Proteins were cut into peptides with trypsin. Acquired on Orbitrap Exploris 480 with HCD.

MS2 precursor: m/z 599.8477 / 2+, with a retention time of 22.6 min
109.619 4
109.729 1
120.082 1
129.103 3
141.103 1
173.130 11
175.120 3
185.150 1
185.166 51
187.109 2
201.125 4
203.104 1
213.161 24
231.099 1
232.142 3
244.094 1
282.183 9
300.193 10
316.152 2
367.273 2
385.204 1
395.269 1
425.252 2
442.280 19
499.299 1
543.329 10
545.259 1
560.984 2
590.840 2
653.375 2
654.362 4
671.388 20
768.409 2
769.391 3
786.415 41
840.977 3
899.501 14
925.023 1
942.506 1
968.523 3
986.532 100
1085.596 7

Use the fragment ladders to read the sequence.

The precursor's neutral mass is 1197.681 Da, given m/z 599.8477 and charge 2+.

The y ladder begins at 19.018 (water plus a proton) and is read from the C-terminus:
y1 175.120: +156.102 = R
y2 232.142: +57.022 = G
y4 442.280: +210.138 = possibly L/I + P
y5 543.329: +101.049 = T
y6 671.388: +128.059 = Q
y7 786.415: +115.027 = D
y8 899.501: +113.086 = L/I
y9 986.532: +87.031 = S
y10 1085.596: +99.064 = V
Subtracting the last y ion from MH+: 113.09 = L/I

Series: b; read from: N-terminus; start: a proton (1.007):
b2 213.161: +212.154 = possibly L/I + V
b3 300.193: +87.032 = S

Partial sequence: LVSLDQT[gap 210.138]GR. Leu and Ile weigh the same, so both are written L.

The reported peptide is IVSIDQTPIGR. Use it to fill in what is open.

The gap of 210.138 is PI, calculated 210.137.
Calculated mass 1197.672 Da; observed 1197.681 Da.

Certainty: high, 99%
Fragment ions: y1+ 175.120, y2+ 232.142, y4+ 442.280, y5+ 543.329, y6+ 671.388, y7+ 786.415, y8+ 899.501, y9+ 986.532, y10+ 1085.596, b2+ 213.161, b3+ 300.193, y4-NH3+ 425.252, y6-H2O+ 653.375, y6-NH3+ 654.362, y7-H2O+ 768.409, y7-NH3+ 769.391, y9-H2O+ 968.523, b3-H2O+ 282.183, b4-H2O+ 395.269, a2+ 185.166, prec-H2O++ 590.840, int SI-CO 173.130, int VS 187.109, int SI 201.125, int DQ 244.094, int SID 316.152